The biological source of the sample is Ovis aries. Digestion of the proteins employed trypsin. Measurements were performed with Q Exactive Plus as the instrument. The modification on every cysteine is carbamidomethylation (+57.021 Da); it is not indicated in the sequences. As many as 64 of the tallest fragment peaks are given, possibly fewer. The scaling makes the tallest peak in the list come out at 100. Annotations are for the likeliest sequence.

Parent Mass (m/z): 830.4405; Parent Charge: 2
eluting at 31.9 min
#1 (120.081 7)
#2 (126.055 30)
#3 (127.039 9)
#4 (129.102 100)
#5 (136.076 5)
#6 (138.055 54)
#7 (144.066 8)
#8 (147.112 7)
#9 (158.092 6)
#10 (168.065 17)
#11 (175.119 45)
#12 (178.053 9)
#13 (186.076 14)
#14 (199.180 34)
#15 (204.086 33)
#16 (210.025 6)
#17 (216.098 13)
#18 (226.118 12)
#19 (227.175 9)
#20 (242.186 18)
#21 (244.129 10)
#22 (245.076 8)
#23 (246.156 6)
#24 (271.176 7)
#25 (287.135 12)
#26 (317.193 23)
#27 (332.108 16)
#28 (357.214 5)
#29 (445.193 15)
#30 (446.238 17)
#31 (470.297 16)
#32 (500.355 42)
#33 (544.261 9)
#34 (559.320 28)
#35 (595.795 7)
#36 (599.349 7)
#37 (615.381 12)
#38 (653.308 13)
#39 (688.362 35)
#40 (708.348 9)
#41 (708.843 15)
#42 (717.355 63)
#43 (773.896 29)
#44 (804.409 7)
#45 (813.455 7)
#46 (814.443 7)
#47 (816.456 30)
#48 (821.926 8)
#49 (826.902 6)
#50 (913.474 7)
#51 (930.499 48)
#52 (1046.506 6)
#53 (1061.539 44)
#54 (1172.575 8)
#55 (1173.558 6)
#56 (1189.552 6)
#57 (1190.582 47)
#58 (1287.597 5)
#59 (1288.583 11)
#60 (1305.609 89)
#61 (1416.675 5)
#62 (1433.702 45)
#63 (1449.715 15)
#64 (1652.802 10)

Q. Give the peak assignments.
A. y1+ +R (175.12), y2+ +A (246.16), y3+ +A (317.19), y4+ +E (446.24), y5+ +I (559.32), y6+ +E (688.36), y7+ +K (816.46), y8+ +N (930.50), y9+ +M (1061.54), y10+ +E (1190.58), y10++ (595.80), y11+ +D (1305.61), y11++ (653.31), y12+ +K (1433.70), y12++ (717.36), y13++ +L (773.90), b2+ +IL (227.18), b4+ +KD (470.30), y1-NH3+ (158.09), y8-NH3+ (913.47), y10-H2O+ (1172.58), y10-NH3+ (1173.56), y11-H2O+ (1287.60), y11-NH3+ (1288.58), y12-NH3+ (1416.68), y12-H2O++ (708.35), y12-NH3++ (708.84), a2+ (199.18), prec-NH3++ (821.93), int(LK) (242.19), int(KD) (244.13), int(DE) (245.08), int(LKD) (357.21)

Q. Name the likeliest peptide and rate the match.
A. ILKDEMNKEIEAAR [very high, 99%]

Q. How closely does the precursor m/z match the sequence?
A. From the calculated m/z, 830.4404, an error of +0.2 ppm follows.

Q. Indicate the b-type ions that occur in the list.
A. b2 and b4.

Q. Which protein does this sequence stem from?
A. Outer dense fiber of sperm tails 2 (ODF2, A0AC11E7G9), residues 656 to 669.